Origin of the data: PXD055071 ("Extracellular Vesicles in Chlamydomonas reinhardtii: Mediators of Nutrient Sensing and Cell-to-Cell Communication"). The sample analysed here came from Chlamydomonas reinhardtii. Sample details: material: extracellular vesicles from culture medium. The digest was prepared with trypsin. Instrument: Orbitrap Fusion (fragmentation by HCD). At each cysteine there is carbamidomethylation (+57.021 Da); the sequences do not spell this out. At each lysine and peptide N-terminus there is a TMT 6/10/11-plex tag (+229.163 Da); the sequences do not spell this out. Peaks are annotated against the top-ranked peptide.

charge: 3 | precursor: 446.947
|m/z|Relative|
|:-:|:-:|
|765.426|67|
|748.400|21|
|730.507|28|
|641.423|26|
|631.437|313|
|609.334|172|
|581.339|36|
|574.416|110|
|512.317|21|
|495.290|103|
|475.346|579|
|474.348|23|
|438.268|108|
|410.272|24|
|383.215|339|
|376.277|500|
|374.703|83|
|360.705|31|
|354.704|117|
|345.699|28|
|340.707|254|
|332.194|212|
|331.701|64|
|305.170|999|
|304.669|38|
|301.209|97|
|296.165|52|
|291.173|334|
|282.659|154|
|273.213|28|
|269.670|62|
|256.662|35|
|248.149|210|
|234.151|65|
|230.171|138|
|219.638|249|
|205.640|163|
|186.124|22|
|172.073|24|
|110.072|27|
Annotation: 376.277 is y1 | 475.346 is y2 | 574.416 is y3 | 631.437 is y4 | 730.507 is y5 | 301.209 is b1 | 438.268 is b2 | 219.638 is b2^2 | 495.290 is b3 | 248.149 is b3^2 | 609.334 is b4 | 305.170 is b4^2 | 354.704 is b5^2 | 765.426 is b6 | 383.215 is b6^2 | 296.165 is b4-H2O^2 | 345.699 is b5-H2O^2 | 748.400 is b6-NH3 | 374.703 is b6-NH3^2 | 273.213 is a1 | 410.272 is a2 | 581.339 is a4 | 172.073 is GN internal | 110.072 is immonium H | 230.171 is tag ion
Plausible peptides:
1) AHGNVGVVK | 99%
Modified residues: only the fixed ones
Calculated mass: 1337.8185 Da
Explained intensity: 75%
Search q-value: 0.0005
From protein: Uncharacterized protein (CHLRE_10g459250v5, A8I0Y2)
Position in protein: 75-83
Measured neutral mass: 1337.819 Da
Residues the ladder does not order: none